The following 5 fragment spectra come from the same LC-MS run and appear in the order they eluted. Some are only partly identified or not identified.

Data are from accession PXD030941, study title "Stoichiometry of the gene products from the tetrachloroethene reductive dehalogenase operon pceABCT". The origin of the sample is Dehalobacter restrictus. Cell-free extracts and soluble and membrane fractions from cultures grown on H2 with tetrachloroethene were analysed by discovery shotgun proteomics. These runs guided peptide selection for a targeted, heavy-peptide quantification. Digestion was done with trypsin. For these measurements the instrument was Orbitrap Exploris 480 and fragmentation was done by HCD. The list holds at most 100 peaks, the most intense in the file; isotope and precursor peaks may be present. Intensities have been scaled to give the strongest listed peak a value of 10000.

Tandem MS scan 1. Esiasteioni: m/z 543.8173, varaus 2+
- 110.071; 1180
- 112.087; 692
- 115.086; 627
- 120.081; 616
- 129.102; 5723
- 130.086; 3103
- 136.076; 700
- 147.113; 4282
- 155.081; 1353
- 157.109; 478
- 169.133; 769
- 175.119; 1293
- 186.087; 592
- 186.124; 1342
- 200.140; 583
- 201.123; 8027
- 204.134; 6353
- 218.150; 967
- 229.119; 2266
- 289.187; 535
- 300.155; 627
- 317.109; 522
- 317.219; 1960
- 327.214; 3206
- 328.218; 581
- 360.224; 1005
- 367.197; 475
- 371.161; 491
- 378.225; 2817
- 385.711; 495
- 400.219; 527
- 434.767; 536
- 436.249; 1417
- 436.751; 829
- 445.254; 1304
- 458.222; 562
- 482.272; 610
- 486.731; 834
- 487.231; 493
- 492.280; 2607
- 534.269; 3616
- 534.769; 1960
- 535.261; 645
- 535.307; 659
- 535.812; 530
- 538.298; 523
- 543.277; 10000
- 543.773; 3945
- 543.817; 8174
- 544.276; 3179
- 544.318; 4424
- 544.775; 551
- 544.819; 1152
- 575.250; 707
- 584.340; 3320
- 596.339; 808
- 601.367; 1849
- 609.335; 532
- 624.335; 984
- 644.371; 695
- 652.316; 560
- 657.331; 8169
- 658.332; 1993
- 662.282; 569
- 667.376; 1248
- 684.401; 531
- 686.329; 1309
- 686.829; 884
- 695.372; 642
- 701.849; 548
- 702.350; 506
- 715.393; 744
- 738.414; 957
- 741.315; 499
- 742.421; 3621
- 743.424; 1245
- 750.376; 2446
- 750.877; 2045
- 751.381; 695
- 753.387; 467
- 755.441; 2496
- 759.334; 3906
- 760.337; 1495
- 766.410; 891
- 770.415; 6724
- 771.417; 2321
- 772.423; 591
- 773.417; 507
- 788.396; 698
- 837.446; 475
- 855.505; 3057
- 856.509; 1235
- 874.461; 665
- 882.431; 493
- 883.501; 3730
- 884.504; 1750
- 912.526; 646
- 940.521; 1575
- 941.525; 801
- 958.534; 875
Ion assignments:
ion	m/z
y1+ +K	147.113
y2+ +G	204.134
y3+ +L	317.219
b6+	657.331
b7+ +L	770.415
b7++	385.711
b8+ +L	883.501
b9+ +G	940.521
y1-H2O+	129.102
y1-NH3+	130.086
y2-H2O+	186.124
y7-H2O+	684.401
b7-NH3+	753.387
a7+	742.421
a8+	855.505
a9+	912.526
parent-NH3++	535.307
parent++	543.817
immonium R-NH3	112.087
parent-NH3++ isotope	535.812
parent++ isotope	544.318
parent++ 2nd isotope	544.819
b6+ isotope	658.332
a7+ isotope	743.424
b7+ isotope	771.417
b7+ 2nd isotope	772.423
a8+ isotope	856.509
b8+ isotope	884.504
b9+ isotope	941.525
Top candidate: REVSANLLGK
Certainty: 99%
Also possible: n/a
Mass error: +0.7 ppm; Backbone bonds with an ion: 4 of 9

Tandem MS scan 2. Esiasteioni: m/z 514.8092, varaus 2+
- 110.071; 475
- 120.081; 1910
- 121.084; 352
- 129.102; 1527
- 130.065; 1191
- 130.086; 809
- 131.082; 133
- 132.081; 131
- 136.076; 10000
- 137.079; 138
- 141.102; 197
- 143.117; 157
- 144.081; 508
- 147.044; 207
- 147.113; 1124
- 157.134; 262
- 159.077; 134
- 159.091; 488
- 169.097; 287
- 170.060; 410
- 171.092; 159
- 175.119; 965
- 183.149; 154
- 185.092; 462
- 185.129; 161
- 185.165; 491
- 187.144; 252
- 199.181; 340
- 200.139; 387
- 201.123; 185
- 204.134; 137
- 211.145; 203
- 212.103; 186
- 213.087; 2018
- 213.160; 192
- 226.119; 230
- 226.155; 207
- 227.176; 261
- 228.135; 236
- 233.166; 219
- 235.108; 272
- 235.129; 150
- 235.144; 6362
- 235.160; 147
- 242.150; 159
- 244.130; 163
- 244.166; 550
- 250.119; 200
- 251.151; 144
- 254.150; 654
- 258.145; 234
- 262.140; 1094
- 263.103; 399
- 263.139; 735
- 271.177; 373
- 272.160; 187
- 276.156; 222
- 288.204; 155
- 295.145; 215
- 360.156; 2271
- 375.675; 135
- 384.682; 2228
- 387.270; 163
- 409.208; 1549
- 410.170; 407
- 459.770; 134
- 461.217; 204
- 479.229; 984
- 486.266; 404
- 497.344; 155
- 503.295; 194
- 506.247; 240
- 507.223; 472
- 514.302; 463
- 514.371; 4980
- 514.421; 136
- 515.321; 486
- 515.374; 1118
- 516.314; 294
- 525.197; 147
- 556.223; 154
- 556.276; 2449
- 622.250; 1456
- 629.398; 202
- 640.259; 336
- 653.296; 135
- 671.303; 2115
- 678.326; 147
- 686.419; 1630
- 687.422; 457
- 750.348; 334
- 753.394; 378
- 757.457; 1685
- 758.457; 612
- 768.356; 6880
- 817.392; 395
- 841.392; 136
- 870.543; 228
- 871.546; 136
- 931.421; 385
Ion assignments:
ion	m/z
y1+ +R	175.119
y2+ +L	288.204
y3+ +V	387.270
y5+ +LE	629.398
y6+ +G	686.419
y7+ +A	757.457
y8+ +I	870.543
b2+ +GT	159.077
b3+ +I	272.160
y2-NH3+	271.177
b3-H2O+	254.150
a2+	131.082
a3+	244.166
y6+ isotope	687.422
y7+ isotope	758.457
y8+ isotope	871.546
Top candidate: GTIAGLEVLR
Certainty: 90%
Also possible: n/a
Mass error: +1.2 ppm; Backbone bonds with an ion: 7 of 9

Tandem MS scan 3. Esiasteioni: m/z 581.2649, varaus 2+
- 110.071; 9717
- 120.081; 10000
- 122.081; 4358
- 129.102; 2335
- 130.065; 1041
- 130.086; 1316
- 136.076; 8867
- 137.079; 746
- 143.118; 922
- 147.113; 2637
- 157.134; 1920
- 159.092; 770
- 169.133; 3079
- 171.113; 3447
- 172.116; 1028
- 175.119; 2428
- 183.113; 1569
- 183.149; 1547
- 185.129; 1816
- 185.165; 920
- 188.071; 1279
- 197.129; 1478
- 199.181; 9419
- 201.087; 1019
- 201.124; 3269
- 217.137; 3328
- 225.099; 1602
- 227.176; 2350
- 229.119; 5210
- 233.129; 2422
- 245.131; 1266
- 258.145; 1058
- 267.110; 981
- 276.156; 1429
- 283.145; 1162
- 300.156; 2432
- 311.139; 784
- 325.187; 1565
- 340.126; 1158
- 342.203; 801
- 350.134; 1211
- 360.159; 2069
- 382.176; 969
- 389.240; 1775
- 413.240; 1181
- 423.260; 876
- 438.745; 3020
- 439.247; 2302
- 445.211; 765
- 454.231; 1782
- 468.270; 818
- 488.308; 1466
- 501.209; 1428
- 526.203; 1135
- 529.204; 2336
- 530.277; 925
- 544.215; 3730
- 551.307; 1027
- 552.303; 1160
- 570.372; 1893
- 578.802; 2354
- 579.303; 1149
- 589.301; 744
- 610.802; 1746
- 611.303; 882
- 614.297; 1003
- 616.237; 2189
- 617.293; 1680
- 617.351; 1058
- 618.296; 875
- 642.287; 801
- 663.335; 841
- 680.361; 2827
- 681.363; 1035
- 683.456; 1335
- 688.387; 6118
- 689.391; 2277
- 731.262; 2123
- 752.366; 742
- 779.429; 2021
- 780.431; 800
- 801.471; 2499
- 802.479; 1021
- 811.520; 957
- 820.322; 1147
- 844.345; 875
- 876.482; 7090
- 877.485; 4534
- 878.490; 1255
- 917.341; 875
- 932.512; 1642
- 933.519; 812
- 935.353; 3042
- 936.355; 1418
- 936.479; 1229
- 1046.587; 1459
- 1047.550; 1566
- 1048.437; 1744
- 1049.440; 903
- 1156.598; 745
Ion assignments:
ion	m/z
y4+	544.215
y6+ +FE	820.322
y7+ +D	935.353
y8+ +L	1048.437
b2+ +IL	227.176
b3+ +D	342.203
y4-H2O+	526.203
y7-H2O+	917.341
a2+	199.181
int. HSD	340.126
int. FEHS	501.209
int. DFEH	529.204
immonium H	110.071
immonium F	120.081
immonium W	159.092
y7+ isotope	936.355
y8+ isotope	1049.440
Top candidate: ILDFEHSDW
Certainty: 75%
Also possible: something unlisted - 25%

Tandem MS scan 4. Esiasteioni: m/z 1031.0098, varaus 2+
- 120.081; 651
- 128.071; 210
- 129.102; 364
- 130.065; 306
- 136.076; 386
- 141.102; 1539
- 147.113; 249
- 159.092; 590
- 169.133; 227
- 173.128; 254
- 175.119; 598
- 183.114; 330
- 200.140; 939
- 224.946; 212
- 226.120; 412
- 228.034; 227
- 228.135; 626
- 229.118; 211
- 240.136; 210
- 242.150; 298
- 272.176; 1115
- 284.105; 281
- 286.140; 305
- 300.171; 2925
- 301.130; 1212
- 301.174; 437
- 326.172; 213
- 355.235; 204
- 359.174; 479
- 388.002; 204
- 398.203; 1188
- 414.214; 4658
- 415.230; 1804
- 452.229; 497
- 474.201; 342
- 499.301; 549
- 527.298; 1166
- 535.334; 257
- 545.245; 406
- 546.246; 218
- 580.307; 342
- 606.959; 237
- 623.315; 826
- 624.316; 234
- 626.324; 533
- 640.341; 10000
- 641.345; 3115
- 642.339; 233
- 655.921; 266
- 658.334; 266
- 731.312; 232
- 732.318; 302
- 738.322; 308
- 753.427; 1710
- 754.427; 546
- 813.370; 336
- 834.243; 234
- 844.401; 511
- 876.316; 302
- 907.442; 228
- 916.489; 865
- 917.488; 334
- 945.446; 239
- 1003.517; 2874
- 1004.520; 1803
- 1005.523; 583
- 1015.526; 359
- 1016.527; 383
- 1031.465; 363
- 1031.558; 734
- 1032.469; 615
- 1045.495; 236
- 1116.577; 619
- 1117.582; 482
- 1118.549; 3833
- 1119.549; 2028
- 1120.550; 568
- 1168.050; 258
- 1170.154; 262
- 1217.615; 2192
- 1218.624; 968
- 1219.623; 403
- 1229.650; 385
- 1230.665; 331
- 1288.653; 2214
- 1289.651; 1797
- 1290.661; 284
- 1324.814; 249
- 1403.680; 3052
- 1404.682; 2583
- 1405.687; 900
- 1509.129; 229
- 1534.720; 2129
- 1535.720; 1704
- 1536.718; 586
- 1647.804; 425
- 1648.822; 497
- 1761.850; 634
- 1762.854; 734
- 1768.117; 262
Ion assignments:
ion	m/z
y1+ +R	175.119
y3+ +PE(me)	415.230
y5+ +PQ	640.341
y6+ +I	753.427
y7+ +Y	916.489
y8+ +S	1003.517
y9+ +D	1118.549
y10+ +V	1217.615
y11+ +A	1288.653
y12+ +D	1403.680
y13+ +M	1534.720
y14+ +L	1647.804
y15+ +N	1761.850
b2+ +IW	300.171
b3+ +N	414.214
b4+ +L	527.298
b5+ +M	658.334
b7+ +DA	844.401
y3-NH3+	398.203
y5-NH3+	623.315
a2+	272.176
a4+	499.301
int. NL-CO	200.140
int. PQ	226.120
int. NL	228.135
int. DAV	286.140
int. WN	301.130
int. NLM	359.174
int. NLMD	474.201
immonium Y	136.076
immonium W	159.092
b2+ isotope	301.174
y5-NH3+ isotope	624.316
y5+ isotope	641.345
y6+ isotope	754.427
y7+ isotope	917.488
y8+ isotope	1004.520
y8+ 2nd isotope	1005.523
y9+ isotope	1119.549
y9+ 2nd isotope	1120.550
y10+ isotope	1218.624
y10+ 2nd isotope	1219.623
y11+ isotope	1289.651
y11+ 2nd isotope	1290.661
y12+ isotope	1404.682
y12+ 2nd isotope	1405.687
y13+ isotope	1535.720
y13+ 2nd isotope	1536.718
y15+ isotope	1762.854
Top candidate: IWNLMDAVDSYIPQPE(me)R
Certainty: 90%
Also possible: n/a
Mass error: +0.6 ppm; Backbone bonds with an ion: 13 of 16

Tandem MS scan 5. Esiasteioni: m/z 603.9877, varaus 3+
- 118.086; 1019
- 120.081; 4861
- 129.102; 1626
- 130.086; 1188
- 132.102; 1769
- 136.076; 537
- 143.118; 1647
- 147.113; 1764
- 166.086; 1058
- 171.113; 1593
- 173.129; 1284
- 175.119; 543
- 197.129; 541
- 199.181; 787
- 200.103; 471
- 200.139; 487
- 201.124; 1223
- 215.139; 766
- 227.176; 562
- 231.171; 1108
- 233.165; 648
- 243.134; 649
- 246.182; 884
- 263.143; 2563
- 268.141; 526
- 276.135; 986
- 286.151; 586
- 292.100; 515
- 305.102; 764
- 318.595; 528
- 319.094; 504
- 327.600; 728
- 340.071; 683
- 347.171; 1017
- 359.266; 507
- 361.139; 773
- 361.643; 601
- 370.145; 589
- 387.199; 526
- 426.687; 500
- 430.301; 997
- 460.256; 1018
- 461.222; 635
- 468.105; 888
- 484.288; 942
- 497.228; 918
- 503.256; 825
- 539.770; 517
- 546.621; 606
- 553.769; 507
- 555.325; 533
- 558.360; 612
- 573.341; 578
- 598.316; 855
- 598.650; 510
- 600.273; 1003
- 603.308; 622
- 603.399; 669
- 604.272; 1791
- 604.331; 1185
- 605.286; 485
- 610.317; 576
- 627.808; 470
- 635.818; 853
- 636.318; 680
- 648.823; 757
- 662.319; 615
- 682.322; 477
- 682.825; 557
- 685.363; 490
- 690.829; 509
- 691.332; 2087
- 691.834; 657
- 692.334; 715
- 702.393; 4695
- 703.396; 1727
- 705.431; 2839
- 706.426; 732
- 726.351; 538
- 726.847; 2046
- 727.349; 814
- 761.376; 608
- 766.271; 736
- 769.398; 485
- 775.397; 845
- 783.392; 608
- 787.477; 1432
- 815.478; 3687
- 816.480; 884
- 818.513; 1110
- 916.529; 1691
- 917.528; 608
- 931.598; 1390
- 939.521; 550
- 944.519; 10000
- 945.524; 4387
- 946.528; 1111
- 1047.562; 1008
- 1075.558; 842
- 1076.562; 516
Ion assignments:
ion	m/z
y1+ +K	147.113
y2+ +V	246.182
y3+ +L	359.266
y4+ +A	430.301
y5+ +Q	558.360
y6+ +F	705.431
y7+ +I	818.513
y8+ +L	931.598
b2+ +ER	286.151
b3+ +E(fe)	468.105
b6+ +ANI	766.271
b11++	690.829
b12++ +A	726.351
y1-H2O+	129.102
y1-NH3+	130.086
b2-H2O+	268.141
b11-NH3++	682.322
parent-NH3+++	598.316
int. FQA	347.171
int. IFQA	460.256
immonium F	120.081
parent-NH3+++ isotope	598.650
b11-NH3++ isotope	682.825
Top candidate: EREANILLIFQALVK + an iron(III) ion in place of three protons (+52.911 Da) (site open)
Certainty: 90%
Also possible: n/a